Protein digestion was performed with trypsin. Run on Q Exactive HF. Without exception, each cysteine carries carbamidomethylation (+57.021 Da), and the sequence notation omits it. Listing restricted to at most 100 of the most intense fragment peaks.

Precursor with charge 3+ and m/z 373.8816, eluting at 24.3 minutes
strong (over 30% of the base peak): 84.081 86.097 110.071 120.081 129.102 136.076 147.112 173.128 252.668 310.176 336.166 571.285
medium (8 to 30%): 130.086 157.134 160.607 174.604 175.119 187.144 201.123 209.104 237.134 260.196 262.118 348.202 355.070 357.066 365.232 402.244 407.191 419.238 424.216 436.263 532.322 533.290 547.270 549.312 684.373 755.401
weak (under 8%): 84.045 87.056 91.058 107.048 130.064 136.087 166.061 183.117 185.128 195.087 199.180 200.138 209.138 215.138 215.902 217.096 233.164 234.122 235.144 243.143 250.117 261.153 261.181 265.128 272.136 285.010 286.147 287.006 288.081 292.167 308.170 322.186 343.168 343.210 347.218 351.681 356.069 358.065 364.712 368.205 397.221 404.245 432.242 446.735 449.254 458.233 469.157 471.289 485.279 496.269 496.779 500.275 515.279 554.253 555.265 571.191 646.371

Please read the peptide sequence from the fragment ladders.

Given a precursor m/z of 373.8816 and a charge of 3+, the neutral mass equals 1118.623 Da.

y series read C-terminus first; origin at water plus a proton (19.018):
y1 147.112: +128.094 = K
y2 310.176: +163.064 = Y
y3 424.216: +114.040 = N
y4 571.285: +147.069 = F
y5 684.373: +113.088 = L/I
y6 755.401: +71.028 = A
From: last y ion; to: whole peptide (MH+); difference: 364.23 = an open gap

Here is the b series, read from the N-terminus and starting from a proton (1.007):
b? 365.232: +364.225 = an open gap
b? 436.263: +71.031 = A

Reading, N- to C-terminus: {364.225}ALFNYK (unresolved stretches are given as masses). Any L could be I.

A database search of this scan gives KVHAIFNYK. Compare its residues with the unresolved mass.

Gap 364.225 -> KVH (364.222)
The whole peptide comes to 1118.624 Da, against 1118.623 measured.

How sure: 99%
Fragment annotation: K-NH3 immonium (84.08) | L/I immonium (86.10) | N immonium (87.06) | H immonium (110.07) | F immonium (120.08) | y1-H2O (129.10) | y1-NH3 (130.09) | Y immonium (136.08) | y1 (147.11) | int AI-CO (157.13) | b3-NH3^2 (174.60) | b3^2 (183.12) | int AI (185.13) | int HA (209.10) | int VH-CO (209.14) | int FN-CO (234.12) | int VH (237.13) | int FN (262.12) | y4^2 (286.15) | y2-H2O (292.17) | int VHA (308.17) | y2 (310.18) | int HAI (322.19) | b3-H2O (347.22) | b3-NH3 (348.20) | b3 (365.23) | parent-NH3^3 (368.21) | b7-NH3^2 (397.22) | y3-NH3 (407.19) | b4-NH3 (419.24) | y3 (424.22) | b4 (436.26) | y7^2 (446.74) | y8^2 (496.27) | b5-NH3 (532.32) | y4-NH3 (554.25) | y4 (571.29) | y5 (684.37) | y6 (755.40)